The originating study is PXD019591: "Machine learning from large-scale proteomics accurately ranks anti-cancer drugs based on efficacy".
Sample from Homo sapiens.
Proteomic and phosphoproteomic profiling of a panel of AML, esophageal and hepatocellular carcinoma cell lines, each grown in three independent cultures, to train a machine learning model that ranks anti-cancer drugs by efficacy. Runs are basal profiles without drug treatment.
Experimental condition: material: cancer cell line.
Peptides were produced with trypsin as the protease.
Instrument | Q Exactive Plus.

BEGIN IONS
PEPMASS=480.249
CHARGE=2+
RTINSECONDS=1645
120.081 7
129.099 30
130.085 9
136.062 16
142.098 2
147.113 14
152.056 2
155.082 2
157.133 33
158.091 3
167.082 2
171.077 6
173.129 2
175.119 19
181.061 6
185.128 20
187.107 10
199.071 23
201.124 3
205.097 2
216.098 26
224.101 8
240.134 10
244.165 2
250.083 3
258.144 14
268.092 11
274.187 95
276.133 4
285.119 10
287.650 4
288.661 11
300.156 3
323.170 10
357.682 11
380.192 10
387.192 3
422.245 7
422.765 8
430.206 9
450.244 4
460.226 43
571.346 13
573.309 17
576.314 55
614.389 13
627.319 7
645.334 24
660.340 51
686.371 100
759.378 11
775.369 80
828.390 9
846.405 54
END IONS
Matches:
- IADSIGNNR (prob. 99%)
PTMs: none; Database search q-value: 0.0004; Organism: Homo sapiens; Observed mass: 958.483 Da
Fragment matches: 775.369 = y7 | 846.405 = y8 | 660.340 = y6 | 460.226 = y4 | 157.133 = a2 | 185.128 = b2 | 175.119 = y1 | 573.309 = y5 | 258.144 = SIG internal | 240.134 = SIG-H2O internal | 828.390 = y8-H2O | 387.192 = b4 | 300.156 = b3 | 158.091 = y1-NH3